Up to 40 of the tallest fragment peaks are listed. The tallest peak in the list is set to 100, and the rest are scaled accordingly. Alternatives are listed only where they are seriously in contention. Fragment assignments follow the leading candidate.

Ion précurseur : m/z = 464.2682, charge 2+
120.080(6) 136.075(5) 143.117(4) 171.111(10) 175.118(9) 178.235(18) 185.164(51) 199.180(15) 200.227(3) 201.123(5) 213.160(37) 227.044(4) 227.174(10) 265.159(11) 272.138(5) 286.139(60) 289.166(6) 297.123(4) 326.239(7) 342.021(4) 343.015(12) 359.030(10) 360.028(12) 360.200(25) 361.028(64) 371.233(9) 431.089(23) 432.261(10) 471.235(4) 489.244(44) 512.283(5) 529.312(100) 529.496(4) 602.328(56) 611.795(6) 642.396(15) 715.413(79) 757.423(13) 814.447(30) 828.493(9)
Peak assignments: y1 at 175.118 | y4 at 432.261 | y5 at 529.312 | y5^2 at 265.159 | y6 at 642.396 | y7 at 757.423 | y8 at 814.447 | b2 at 171.111 | b3 at 286.139 | y5-17 at 512.283 | a2 at 143.117
Possible peptides:
- LGDLPGLSR (very strong)
Modifications: none | Mass error: +3.6 ppm | Explained intensity: 33% | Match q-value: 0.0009 | Residues whose order the peaks leave open: G6-S8

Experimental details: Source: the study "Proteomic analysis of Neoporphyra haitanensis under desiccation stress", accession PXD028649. Material from Pyropia haitanensis was analysed. The sample: material: thalli; treatment: hydrated (control). Enzyme used for proteolysis: trypsin. How were the spectra acquired? On Orbitrap Fusion Lumos, using HCD.